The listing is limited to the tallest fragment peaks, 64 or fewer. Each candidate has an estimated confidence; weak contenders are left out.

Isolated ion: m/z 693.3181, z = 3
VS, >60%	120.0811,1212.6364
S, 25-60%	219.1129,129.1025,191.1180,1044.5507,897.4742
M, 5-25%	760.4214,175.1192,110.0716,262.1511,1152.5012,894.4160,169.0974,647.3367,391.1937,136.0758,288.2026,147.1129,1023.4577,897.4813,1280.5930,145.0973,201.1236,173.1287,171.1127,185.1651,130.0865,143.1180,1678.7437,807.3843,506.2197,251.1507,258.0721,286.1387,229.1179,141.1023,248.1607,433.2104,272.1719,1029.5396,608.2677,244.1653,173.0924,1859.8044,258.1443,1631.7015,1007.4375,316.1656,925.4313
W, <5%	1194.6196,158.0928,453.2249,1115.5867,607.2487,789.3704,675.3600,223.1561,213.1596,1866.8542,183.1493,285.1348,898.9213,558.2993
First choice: FAVEM(+15.99)GFKEESLSTDESR
Estimated probability: 99%
Other candidates: none
Explained intensity: 38% | Taxon: Spodoptera frugiperda | Measured neutral mass: 2076.932 Da | Order not fixed by the main ion series: F1-A2, V3-F7, L12-T14
Ions assigned: 175.1192 y1, 262.1511 y2, 391.1937 y3, 506.2197 y4, 807.3843 y7, 894.4160 y8, 1023.4577 y9, 1152.5012 y10, 1280.5930 y11, 219.1129 b2, 158.0928 y1-17, 789.3704 y7-18, 191.1180 a2, 120.0811 immonium F

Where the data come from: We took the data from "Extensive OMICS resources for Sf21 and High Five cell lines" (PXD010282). Organisms in this study: Spodoptera frugiperda and Trichoplusia ni. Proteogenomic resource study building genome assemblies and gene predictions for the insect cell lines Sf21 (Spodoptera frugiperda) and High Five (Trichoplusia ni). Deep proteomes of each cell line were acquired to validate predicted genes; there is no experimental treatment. The sample: strain: Sf21; material: cells; extract: tryptic peptides, high pH reversed-phase prefractionated; method: MaxQuant Andromeda peak list, HCD FTMS. The enzyme used for digestion was trypsin. Fragment peaks have been charge-reduced to 1+ wherever their charge could be determined.